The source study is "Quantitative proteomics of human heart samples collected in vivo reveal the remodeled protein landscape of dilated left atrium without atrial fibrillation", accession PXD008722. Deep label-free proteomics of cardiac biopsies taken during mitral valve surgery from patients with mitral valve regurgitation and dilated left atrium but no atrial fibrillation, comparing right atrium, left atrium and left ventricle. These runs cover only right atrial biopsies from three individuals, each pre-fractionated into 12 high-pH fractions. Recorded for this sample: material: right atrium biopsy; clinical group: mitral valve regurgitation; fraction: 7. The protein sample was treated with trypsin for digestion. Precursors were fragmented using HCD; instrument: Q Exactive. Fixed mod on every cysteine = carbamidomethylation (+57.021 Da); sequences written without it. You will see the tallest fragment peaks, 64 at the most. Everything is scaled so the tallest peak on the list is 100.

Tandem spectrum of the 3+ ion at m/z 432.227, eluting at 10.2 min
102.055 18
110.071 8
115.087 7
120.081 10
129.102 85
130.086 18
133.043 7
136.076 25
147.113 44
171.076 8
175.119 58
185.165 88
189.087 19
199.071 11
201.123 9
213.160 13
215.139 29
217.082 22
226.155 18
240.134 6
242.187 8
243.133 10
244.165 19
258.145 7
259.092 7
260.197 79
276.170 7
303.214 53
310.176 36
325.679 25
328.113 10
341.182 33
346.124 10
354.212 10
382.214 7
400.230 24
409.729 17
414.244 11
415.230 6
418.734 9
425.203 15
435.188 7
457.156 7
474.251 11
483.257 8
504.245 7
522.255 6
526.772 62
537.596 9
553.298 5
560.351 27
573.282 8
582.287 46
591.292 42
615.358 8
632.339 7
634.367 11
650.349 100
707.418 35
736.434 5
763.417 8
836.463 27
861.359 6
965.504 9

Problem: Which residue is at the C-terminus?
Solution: Arginine, symbol R.

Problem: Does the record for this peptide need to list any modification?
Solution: No, nothing to report.

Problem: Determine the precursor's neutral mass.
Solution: In daltons, 1293.659, from (m/z − 1.00728) × 3.

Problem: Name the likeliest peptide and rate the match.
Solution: IESEEFKEKR
Match confidence: 0.99

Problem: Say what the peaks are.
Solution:
102.055 Imm-E
120.081 Imm-F
175.119 y1
215.139 a2
243.133 b2
303.214 y2
328.113 int(ESE-H2O)
346.124 int(ESE)
354.212 y5++
409.729 y6-H2O++
414.244 y3-H2O
415.230 y3-NH3
418.734 y6++
474.251 y7-H2O++
483.257 y7++
526.772 y8++
560.351 y4
582.287 y9-H2O++
591.292 y9++
707.418 y5
836.463 y6
965.504 y7

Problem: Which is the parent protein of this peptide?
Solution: BolA-like protein 3 (BOLA3, Q53S33), residues 67 to 76.